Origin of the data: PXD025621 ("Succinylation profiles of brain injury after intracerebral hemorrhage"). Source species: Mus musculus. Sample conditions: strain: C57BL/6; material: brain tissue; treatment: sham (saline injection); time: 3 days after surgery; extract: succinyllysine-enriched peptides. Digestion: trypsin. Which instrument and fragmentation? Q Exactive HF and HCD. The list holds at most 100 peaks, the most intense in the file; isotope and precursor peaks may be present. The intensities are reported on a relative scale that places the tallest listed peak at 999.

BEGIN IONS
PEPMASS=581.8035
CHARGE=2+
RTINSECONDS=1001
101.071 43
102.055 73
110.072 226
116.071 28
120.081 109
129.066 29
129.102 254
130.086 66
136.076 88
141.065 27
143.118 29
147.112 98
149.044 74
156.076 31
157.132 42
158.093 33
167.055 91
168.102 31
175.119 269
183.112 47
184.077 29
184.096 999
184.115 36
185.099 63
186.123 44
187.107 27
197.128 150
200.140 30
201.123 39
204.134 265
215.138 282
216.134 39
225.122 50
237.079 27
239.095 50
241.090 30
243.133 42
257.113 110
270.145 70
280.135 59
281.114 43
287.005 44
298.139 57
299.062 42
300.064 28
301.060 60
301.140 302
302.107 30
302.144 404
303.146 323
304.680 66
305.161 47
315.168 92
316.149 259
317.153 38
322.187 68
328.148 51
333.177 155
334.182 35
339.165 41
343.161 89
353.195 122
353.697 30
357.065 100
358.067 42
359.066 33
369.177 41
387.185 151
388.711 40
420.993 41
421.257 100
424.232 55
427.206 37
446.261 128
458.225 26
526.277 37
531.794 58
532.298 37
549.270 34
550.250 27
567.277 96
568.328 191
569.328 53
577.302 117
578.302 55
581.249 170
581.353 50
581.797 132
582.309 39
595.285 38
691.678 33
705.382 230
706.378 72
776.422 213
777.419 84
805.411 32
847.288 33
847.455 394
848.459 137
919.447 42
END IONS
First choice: SK[Succinyl]AAHFVFR
Conf.: 99%
Close rivals: none found
Formula: C54H79N15O14 | Calculated mass: 1161.5931 Da | Intensity explained: 31% | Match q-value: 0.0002 | Observed mass: 1161.592 Da | Order not fixed by the main ion series: S1-K2
Identified fragments: 110.072: immonium H, 120.081: immonium F, 158.093: y1-NH3, 175.119: y1, 298.139: b2-H2O, 305.161: y2-NH3, 316.149: b2, 317.153: b2 iso1, 322.187: y2, 353.195: y5^2, 353.697: y5^2 iso1, 369.177: b3-H2O, 387.185: b3, 388.711: y6^2, 421.257: y3, 424.232: y7^2, 427.206: int. AAHF, 458.225: b4, 568.328: y4, 569.328: y4 iso1, 595.285: b5, 705.382: y5, 776.422: y6, 777.419: y6 iso1, 847.455: y7, 848.459: y7 iso1